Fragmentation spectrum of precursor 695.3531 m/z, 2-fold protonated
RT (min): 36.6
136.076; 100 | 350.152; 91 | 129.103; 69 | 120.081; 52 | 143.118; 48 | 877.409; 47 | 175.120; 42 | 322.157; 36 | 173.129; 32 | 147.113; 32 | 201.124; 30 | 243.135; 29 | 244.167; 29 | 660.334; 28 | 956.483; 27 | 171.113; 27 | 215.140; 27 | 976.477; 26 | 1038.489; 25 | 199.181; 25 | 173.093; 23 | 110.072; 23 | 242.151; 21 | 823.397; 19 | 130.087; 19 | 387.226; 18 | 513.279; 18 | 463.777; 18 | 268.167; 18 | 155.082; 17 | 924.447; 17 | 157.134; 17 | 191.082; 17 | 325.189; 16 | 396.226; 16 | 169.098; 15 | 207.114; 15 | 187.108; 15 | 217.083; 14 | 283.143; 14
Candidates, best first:
- GLATAVGDEGGFAPK (90%)
Modifications: none; Monoisotopic mass: 1388.6936 Da; Matched intensity: 34%; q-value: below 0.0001; Measured neutral mass: 1388.692 Da; Residues the ladder does not order: G1-L2, T4-A5, G7-A13
Ions assigned:
- 120.081: F immonium
- 129.103: y1-H2O
- 130.087: y1-NH3
- 143.118: a2
- 147.113: y1
- 171.113: b2
- 242.151: b3
- 244.167: y2
- 325.189: b4-H2O
- 396.226: b5-H2O
- 877.409: y9
- 976.477: y10

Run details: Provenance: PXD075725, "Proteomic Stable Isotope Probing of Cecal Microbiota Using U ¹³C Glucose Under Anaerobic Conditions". Conditions of this sample: organism: mouse cecal microbiota; treatment: 100% U-13C glucose labelling; medium: deoxygenated M9 medium with 0.3 g/L sodium thioglycolate; setting: anaerobic incubation. Cleaved with trypsin. The instrument was Orbitrap Fusion Lumos, and the fragmentation method was HCD.